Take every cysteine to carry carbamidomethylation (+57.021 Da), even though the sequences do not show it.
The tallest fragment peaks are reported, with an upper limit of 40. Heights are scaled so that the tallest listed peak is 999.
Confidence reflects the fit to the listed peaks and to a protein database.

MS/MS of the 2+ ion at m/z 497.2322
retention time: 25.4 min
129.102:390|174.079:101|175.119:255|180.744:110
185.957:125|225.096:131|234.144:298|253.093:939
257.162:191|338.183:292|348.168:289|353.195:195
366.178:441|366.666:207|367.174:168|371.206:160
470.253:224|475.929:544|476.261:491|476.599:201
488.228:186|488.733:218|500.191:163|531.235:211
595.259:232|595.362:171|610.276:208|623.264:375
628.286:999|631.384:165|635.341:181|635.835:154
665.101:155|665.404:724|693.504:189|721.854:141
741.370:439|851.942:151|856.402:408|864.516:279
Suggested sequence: HDIPCHSK, 0.99
Modifications: only the fixed ones | Formula: C41H64N14O13S | Explained intensity: 54% | Backbone bonds with an ion: 6 of 7 | Taxon: Homo sapiens | Measured neutral mass: 992.450 Da
Interpreted peaks: 129.102: y1-H2O, 225.096: a2, 234.144: y2, 253.093: b2, 338.183: a3, 348.168: b3-H2O, 353.195: y3-H2O, 366.178: b3, 371.206: y3, 488.228: precursor-H2O^2+, 488.733: precursor-H2O^2+ isotope, 531.235: y4, 610.276: y5-H2O, 623.264: b5, 628.286: y5, 741.370: y6, 856.402: y7

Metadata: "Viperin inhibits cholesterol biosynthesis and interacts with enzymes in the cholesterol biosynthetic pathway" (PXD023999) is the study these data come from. The biological source of the sample is Homo sapiens. The study asks how the antiviral protein viperin affects cholesterol biosynthesis and which proteins it binds. FLAG-tagged viperin or empty vector was expressed in HEK293T cells, and anti-FLAG immunoprecipitates were analysed by label-free proteomics in triplicate to define the viperin interactome. Enzyme: trypsin. How were the spectra acquired? On Orbitrap Fusion, using HCD.